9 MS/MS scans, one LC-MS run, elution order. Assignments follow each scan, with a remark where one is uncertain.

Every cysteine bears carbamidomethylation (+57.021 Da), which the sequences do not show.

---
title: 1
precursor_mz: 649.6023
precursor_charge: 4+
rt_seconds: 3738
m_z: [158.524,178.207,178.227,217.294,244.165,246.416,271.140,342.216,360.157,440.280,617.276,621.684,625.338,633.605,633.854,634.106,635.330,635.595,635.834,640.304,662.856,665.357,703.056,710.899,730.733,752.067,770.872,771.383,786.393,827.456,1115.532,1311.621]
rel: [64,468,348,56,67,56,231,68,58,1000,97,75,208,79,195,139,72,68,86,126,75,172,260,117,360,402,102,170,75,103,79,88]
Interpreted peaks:
440.280  y8++
752.067  y20+++
633.854  parent-CH4SO++++ 13C
634.106  parent-CH4SO++++ 13C2
710.899  y13++
633.605  parent-CH4SO++++
621.684  y17+++
786.393  b6-H2O+
342.216  b2+
Best match: VK[GG]MIM[Oxidation]ATNRPDTLDPALLRPGR
ID confidence: very low
Alternatives: VK[GG]M[Oxidation]IMATNRPDTLDPALLRPGR (very low)
Localization is not certain.

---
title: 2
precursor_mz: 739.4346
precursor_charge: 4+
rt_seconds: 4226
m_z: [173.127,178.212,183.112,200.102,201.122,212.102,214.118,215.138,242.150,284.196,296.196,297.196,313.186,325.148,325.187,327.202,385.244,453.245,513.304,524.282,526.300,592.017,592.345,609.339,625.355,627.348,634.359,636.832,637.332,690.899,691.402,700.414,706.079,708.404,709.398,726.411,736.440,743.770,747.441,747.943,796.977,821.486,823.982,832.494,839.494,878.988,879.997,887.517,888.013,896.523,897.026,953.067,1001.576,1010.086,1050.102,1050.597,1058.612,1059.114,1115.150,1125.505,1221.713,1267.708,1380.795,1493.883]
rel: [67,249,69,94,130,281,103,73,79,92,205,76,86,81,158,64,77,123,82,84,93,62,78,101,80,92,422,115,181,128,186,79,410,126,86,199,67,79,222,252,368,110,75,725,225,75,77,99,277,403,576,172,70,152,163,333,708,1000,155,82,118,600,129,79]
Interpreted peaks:
1059.114  y18++ 13C
832.494  y14++
1058.612  y18++
1267.708  y10+
897.026  y15++ 13C
634.359  y10++
706.079  y18+++
896.523  y15++
796.977  y13++
1050.597  b11+
212.102  internal PN
888.013  y15-NH3++
747.943  y12++ 13C
839.494  b9+
747.441  y12++
296.196  b3-H2O+
726.411  b8+
691.402  y11++ 13C
953.067  y16++
1050.102  y18-NH3++
325.187  internal LPN
1115.150  y19++
1010.086  y17++
201.122  b2+
1380.795  y11+
690.899  y11++
708.404  b8-H2O+
453.245  internal PNIQ
1221.713  y22++
821.486  b9-H2O+
214.118  internal GGV
609.339  b7-H2O+
887.517  y15-H2O++
200.102  internal AQ
627.348  b7+
284.196  internal AVL
313.186  internal IAQ
524.282  internal PNIQA
513.304  b5+
625.355  y10-H2O++
242.150  internal IQ
743.770  y19+++
1493.883  y12+
385.244  b4+
823.982  y14-NH3++
215.138  internal TI
1001.576  y17-NH3++
183.112  b2-H2O+
173.127  a2+
327.202  internal GGVL
Best match: VTIAQGGVLPNIQAVLLPKKTESHK[GG]AK
ID confidence: low
Alternatives: VTIAQGGVLPNIQAVLLPK[GG]KTESHKAK (very low); VTIAQGGVLPNIQAVLLPKK[GG]TESHKAK (very low)
Localization is not certain.

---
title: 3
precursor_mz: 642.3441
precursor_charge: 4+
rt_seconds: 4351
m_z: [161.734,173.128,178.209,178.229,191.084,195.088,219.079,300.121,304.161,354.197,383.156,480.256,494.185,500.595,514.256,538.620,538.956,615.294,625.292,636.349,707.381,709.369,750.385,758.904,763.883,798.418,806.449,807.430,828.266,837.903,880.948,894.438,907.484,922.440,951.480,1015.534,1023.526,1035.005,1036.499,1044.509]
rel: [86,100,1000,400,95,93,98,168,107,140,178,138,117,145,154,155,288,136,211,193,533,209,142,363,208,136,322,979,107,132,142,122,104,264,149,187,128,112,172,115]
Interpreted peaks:
807.430  y14++
707.381  b8+
758.904  y13++
806.449  b9+
538.956  y14+++ 13C
636.349  b7+
1015.534  y9+
538.620  y14+++
880.948  y15++
750.385  y13-NH3++
354.197  b8++
480.256  y4+
798.418  y14-H2O++
195.088  b2+
Best match: GHIAVSAAVFPTGTK[GG]GHLLDSFAR
ID confidence: high
Alternatives: none close

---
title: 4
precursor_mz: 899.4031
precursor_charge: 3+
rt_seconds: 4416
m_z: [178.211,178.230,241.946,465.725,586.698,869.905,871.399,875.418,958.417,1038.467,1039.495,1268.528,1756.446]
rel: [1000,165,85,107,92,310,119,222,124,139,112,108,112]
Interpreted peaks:
869.905  y15++
875.418  y8+
1038.467  y9+
958.417  b7+
1268.528  y11+
Best match: TK[GG]GCFYSPPYLDDYGETDQGLR
ID confidence: low
Alternatives: none close

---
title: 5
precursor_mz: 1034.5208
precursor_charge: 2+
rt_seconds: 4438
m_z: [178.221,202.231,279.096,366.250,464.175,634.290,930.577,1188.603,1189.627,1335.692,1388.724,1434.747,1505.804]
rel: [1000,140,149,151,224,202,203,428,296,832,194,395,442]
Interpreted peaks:
1335.692  y11+
1505.804  y13+
1188.603  y10+
1434.747  y12+
464.175  b4+
634.290  b6+
279.096  b2+
Best match: YDGQVAVFGSDLQEK[GG]LGK
ID confidence: high
Alternatives: YDGQVAVFGSDLQEKLGK[GG] (very low)
Localization is not certain.

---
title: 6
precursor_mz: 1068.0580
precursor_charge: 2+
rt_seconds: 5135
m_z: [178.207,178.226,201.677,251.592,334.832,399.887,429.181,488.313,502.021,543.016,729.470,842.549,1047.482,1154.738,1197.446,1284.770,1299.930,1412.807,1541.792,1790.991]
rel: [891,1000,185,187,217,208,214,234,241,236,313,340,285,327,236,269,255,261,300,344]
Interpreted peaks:
842.549  y6+
1154.738  y9+
729.470  y5+
1412.807  y11+
488.313  y3+
429.181  b4-H2O+
Best match: VDMTFEEEAQLLQLK[GG]VK
ID confidence: high
Alternatives: none close

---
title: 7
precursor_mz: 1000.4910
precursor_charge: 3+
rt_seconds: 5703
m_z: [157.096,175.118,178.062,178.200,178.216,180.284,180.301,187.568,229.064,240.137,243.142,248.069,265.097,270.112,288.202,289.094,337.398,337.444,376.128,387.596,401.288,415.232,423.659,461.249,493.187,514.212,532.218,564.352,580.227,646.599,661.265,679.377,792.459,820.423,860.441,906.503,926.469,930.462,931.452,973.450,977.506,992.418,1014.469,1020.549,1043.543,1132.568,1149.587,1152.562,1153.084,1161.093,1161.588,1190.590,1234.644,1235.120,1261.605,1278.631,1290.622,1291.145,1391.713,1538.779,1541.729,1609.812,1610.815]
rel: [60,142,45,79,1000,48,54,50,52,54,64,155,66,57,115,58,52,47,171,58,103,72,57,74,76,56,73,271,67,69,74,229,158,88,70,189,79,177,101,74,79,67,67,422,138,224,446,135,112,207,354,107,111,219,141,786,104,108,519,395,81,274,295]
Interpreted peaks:
1278.631  y10+
1391.713  y11+
1149.587  y9+
1020.549  y8+
1538.779  y12+
1161.588  y19++ 13C
1610.815  y13+ 13C
1609.812  y13+
564.352  y4+
679.377  y5+
1132.568  y18++
1161.093  y19++
906.503  y7+
376.128  internal SCQ
792.459  y6+
248.069  internal SC
175.118  y1+
1261.605  y10-NH3+
1152.562  y19-NH3++
288.202  y2+
401.288  y3+
926.469  y14++
493.187  internal CQFG
461.249  internal K[GG]AF
661.265  b6-H2O+
532.218  b5+
415.232  internal TK[GG]A
157.096  b2+
289.094  internal CQ
514.212  b5-H2O+
Best match: GVSCQFGPDVTK[GG]AFLEENNLDYIIR
ID confidence: very high
Alternatives: none close

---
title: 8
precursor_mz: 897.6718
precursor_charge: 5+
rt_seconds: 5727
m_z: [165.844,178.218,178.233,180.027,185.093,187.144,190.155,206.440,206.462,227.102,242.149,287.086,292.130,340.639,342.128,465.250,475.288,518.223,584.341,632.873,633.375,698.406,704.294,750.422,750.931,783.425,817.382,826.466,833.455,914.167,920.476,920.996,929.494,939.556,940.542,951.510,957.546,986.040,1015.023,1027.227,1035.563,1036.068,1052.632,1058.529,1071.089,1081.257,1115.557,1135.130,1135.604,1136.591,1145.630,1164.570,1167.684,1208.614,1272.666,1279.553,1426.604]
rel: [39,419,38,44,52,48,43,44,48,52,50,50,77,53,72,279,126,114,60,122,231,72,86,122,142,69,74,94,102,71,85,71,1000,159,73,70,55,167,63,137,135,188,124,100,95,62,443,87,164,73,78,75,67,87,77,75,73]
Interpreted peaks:
929.494  y8+
1115.557  y10+
465.250  y8++
1036.068  b18++ 13C
986.040  b17++
939.556  b8+
1035.563  b18++
475.288  y4+
1052.632  b9+
750.422  b13++
518.223  internal PEYQ
1058.529  y9+
1071.089  b19++
826.466  b7+
1135.130  b20++
920.476  b16-H2O++
292.130  internal YQ
698.406  b6+
342.128  internal EPD
920.996  b16-NH3++
951.510  b24+++
1081.257  b27+++
584.341  internal K[GG]IDL
227.102  internal PE
242.149  internal QI
Best match: KLEEVVQILGDKFPCTLVAQK[GG]IDLPEYQGEPDEISIQK
ID confidence: high
Alternatives: none close

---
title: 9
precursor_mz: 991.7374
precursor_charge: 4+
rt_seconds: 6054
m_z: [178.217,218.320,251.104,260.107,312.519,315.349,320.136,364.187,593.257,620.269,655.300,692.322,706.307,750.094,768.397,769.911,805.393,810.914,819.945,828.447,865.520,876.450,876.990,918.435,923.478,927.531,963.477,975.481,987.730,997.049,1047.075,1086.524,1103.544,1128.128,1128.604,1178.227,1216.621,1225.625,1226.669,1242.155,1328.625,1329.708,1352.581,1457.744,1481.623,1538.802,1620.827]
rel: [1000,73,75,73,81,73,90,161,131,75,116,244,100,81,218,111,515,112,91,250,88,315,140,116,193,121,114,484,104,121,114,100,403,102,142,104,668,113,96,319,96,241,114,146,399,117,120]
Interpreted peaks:
805.393  b7+
1481.623  b13+
1242.155  y20++
876.450  b8+
828.447  y20+++
692.322  b6+
593.257  b5+
997.049  y16++
1620.827  y14-NH3+
1538.802  y13+
963.477  b9+
1352.581  b12+
1225.625  y10+
810.914  y14-NH3++
769.911  y13++
1128.128  y18++
320.136  b3+
865.520  y7+
Best match: [Gln->pyro-Glu]-QAHLCVLASNCDEPMYVK[GG]LVEALCAEHQINLIK
ID confidence: high
Alternatives: none close
Probable second peptide in the scan: SYLYQILQGIVFCHSR (2+, m/z 992.51): b2+ 251.104, b3+ 364.187, b6+ 768.397, y8+ 975.481, y9+ 1103.544, y11+ 1329.708

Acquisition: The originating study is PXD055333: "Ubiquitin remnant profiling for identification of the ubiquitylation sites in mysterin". Species: Homo sapiens. Digestion of the proteins employed trypsin. The mass spectrometer used was Orbitrap Fusion Lumos, with HCD as the fragmentation method.